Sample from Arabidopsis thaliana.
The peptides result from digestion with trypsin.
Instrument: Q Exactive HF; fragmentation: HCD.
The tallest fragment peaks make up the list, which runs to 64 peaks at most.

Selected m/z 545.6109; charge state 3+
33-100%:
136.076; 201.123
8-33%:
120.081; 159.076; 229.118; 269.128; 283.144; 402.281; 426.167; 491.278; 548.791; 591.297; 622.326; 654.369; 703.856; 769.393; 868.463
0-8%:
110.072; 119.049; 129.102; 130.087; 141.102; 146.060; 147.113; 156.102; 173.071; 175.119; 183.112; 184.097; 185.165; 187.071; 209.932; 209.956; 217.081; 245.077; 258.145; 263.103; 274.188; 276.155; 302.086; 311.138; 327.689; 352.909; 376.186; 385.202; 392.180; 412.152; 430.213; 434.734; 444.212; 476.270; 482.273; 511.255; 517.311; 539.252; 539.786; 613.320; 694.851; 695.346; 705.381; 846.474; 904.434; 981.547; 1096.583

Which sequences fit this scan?
DIYFDLVDHDKVR
Probability: 0.99

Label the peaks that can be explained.
201.123 a2 | 136.076 Y immonium | 703.856 y11++ | 622.326 y10++ | 769.393 y6 | 229.118 b2 | 283.144 int(YF-CO) | 548.791 y9++ | 426.167 int(YFD) | 654.369 y5 | 868.463 y7 | 491.278 y8++ | 120.081 F immonium | 402.281 y3 | 1096.583 y9 | 175.119 y1 | 311.138 int(YF) | 434.734 y7++ | 376.186 int(FDL) | 327.689 y5++ | 517.311 y4 | 263.103 int(FD) | 981.547 y8 | 110.072 H immonium | 695.346 y11-NH3++ | 694.851 y11-H2O++ | 274.188 y2 | 511.255 a4 | 613.320 y10-H2O++ | 482.273 y8-H2O++ | 539.252 b4 | 385.202 y6++ | 392.180 b3 | 539.786 y9-H2O++

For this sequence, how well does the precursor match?
The error is +0.5 ppm relative to the theoretical m/z of 545.6106.

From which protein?
Ubiquitin C-terminal hydrolase 12 (UBP12, Q9FPT1), residues 585 to 597 (other genes whose proteins hold it: 2).